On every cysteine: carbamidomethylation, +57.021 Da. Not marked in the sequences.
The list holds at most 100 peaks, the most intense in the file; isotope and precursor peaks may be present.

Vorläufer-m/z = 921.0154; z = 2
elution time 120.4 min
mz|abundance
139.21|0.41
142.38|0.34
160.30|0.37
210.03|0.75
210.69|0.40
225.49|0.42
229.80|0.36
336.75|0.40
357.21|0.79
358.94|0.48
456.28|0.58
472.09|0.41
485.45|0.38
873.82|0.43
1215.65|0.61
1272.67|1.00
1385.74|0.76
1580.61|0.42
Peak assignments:
y10 1215.65
y11 1272.67
y12 1385.74
b4 357.21
b5 456.28
Proposed peptide: LTAAVLGPELMEVRDVK [90%]
Elemental formula: C81H141N21O25S
Cleavages seen: 4 of 16
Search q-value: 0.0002
Protein: Uncharacterized protein (LtaPh_1612200, A0A640KCQ4)
Position in protein: 204-220
Neutral mass: 1840.016 Da
Order not shown by the fragments: L1-A4, P8-K17

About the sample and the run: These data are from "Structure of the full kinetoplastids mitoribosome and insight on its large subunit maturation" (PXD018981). The study's record names Leishmania tarentolae and Trypanosoma cruzi cruzi. Digestion of the proteins employed trypsin. Acquisition instrument: Q Exactive.